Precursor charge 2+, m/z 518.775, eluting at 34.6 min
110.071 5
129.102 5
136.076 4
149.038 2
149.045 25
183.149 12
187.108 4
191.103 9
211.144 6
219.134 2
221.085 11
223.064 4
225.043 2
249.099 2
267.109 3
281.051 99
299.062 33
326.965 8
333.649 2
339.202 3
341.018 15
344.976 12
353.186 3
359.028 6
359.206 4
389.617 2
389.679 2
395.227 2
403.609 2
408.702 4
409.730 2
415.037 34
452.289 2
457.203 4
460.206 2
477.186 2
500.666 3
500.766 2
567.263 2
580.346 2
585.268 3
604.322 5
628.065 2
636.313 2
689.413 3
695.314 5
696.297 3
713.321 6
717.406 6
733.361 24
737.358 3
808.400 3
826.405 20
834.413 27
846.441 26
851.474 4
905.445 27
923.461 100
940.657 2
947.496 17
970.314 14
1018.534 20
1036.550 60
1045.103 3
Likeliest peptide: LPLQQHETA
Confidence: 99%
Molecular formula: C45H73N13O15
Monoisotopic mass: 1035.5349 Da
Matched intensity: 48%
Cleavages seen: 8 of 8
Source protein: Golgin subfamily B member 1 (GOLGB1, Q14789)
Location: 441-449
Taxon: Homo sapiens
Order not shown by the fragments: none
What each peak is:
110.071 5 imm(H)
129.102 5 ?
136.076 4 ?
149.038 2 ?
149.045 25 ?
183.149 12 a2
187.108 4 ?
191.103 9 y2
211.144 6 b2
219.134 2 ?
221.085 11 ?
223.064 4 ?
225.043 2 ?
249.099 2 ?
267.109 3 ?
281.051 99 ?
299.062 33 ?
326.965 8 ?
333.649 2 ?
339.202 3 internal-PLQ
341.018 15 ?
344.976 12 ?
353.186 3 ?
359.028 6 ?
359.206 4 b6²⁺
389.617 2 ?
389.679 2 ?
395.227 2 ?
403.609 2 ?
408.702 4 ?
409.730 2 ?
415.037 34 ?
452.289 2 b4
457.203 4 y4
460.206 2 ?
477.186 2 ?
500.666 3 ?
500.766 2 ?
567.263 2 ?
580.346 2 b5
585.268 3 y5
604.322 5 internal-PLQQH
628.065 2 ?
636.313 2 ?
689.413 3 a6
695.314 5 y6-H2O
696.297 3 y6-NH3
713.321 6 y6
717.406 6 b6
733.361 24 internal-PLQQHE
737.358 3 ?
808.400 3 y7-H2O
826.405 20 y7
834.413 27 ?
846.441 26 b7
851.474 4 ?
905.445 27 y8-H2O
923.461 100 y8
940.657 2 ?
947.496 17 b8
970.314 14 ?
1018.534 20 ?
1036.550 60 parent
1045.103 3 ?

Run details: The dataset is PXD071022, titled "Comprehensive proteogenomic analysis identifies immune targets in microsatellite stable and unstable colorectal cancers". The sample material stems from Homo sapiens. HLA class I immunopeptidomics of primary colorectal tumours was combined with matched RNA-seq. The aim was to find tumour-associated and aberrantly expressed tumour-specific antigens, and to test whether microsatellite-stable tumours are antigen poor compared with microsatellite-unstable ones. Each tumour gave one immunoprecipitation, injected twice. Conditions of this sample: material: primary tumor tissue (large intestine); clinical group: mucinous adenocarcinoma; extract: HLA class I peptides (W6/32 immunoprecipitation). Take into account that no protease digestion was applied to these peptides. What were the spectra measured on? Orbitrap Ascend.